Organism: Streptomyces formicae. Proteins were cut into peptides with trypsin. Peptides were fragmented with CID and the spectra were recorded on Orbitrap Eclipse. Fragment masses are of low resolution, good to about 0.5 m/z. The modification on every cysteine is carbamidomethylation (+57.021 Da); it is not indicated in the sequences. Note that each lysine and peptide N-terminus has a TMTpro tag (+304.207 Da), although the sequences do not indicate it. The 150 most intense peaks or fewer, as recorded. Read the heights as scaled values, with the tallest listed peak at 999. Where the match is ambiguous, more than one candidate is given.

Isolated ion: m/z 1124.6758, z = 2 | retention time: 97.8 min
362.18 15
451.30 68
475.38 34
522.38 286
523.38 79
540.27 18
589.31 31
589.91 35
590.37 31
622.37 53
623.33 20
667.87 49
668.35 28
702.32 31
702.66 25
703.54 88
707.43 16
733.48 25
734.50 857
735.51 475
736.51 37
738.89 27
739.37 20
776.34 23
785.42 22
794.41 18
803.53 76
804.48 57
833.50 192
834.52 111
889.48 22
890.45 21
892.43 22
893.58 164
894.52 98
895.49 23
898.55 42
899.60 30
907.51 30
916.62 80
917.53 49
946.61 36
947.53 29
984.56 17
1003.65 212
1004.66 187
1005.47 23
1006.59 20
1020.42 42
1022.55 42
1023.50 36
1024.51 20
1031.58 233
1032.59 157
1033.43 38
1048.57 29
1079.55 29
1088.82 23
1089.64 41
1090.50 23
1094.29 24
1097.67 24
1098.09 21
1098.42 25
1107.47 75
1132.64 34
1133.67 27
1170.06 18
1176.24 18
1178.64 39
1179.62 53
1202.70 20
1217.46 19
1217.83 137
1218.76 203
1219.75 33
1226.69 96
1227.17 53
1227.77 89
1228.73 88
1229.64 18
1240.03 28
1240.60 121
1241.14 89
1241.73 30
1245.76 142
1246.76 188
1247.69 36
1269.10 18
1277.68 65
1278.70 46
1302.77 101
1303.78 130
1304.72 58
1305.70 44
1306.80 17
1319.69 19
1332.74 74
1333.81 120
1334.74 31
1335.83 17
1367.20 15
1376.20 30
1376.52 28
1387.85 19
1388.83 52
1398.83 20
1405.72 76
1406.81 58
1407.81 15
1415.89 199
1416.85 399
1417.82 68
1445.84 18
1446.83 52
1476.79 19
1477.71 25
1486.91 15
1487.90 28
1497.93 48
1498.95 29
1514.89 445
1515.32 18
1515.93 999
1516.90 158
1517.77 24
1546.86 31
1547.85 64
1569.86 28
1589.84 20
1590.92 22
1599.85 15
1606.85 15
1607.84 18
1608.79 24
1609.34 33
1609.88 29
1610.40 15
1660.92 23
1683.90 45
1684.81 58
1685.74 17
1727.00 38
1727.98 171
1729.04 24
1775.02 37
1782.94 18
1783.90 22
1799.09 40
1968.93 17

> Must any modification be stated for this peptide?
Nope.

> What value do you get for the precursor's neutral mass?
The expression (m/z − 1.00728) × 2 evaluates to 2247.337 Da.

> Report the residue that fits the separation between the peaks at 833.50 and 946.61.
The distance between the peaks is 113.11, which fits the residue mass of leucine or isoleucine (L/I), 113.08.

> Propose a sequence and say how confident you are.
GINLTIDTLGLVPDAK
Reliability: near certain, 99%

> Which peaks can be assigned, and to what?
451.30 is y1; 475.38 is b2; 522.38 is y2; 523.38 is y2 iso1; 589.31 is b3; 734.50 is y4; 735.51 is y4 iso1; 785.42 is b5-H2O; 803.53 is b5; 833.50 is y5; 834.52 is y5 iso1; 898.55 is b6-H2O; 916.62 is b6; 917.53 is b6 iso1; 946.61 is y6; 1003.65 is y7; 1031.58 is b7; 1032.59 is b7 iso1; 1132.64 is b8; 1133.67 is b8 iso1; 1217.83 is y9; 1245.76 is b9; 1302.77 is b10; 1332.74 is y10; 1398.83 is b11-NH3; 1415.89 is b11; 1497.93 is b12-NH3; 1498.95 is b12-NH3 iso1; 1514.89 is b12; 1546.86 is y12; 1727.00 is b14

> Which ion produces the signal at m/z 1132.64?
m/z 1132.64, ion b8, the first 8 residues (GINLTIDT), charge 1+.

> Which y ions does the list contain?
y1, y2, y4, y5, y6, y7, y9, y10 and y12.